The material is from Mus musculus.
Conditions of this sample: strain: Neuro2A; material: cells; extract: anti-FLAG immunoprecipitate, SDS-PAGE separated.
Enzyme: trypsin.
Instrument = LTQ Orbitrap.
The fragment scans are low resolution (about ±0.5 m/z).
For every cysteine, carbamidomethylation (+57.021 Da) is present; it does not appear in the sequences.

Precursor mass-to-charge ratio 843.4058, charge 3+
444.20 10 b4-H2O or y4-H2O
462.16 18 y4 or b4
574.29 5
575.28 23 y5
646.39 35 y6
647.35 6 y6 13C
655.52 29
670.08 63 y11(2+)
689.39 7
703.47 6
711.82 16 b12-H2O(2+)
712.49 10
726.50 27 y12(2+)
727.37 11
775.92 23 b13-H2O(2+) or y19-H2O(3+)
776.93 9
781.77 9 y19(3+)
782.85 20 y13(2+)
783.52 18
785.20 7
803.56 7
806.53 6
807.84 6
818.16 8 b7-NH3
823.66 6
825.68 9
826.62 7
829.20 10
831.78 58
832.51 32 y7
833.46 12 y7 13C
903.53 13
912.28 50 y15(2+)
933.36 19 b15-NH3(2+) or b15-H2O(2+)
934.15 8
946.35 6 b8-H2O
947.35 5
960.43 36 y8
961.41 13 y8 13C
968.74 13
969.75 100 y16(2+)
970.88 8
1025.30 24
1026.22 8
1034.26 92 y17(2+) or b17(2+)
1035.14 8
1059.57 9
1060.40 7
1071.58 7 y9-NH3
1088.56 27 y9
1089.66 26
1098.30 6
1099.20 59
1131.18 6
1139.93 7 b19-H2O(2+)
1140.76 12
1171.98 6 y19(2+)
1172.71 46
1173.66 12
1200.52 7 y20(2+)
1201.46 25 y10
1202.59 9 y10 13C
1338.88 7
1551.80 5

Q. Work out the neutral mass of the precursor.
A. From (m/z − 1.00728) × 3 we get 2527.196 Da.

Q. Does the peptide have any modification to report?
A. Nope.

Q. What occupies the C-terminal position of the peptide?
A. R (arginine).

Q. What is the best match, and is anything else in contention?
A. QGFEEDEELIHIQQWALTEGR 0.99

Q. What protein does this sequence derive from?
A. PDZ domain-containing protein 8 (Pdzd8, B9EJ80), residues 301 to 321.

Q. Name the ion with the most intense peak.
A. Assignment for m/z 969.75: y16(2+), i.e. the last 16 residues (DEELIHIQQWALTEGR), charge 2+.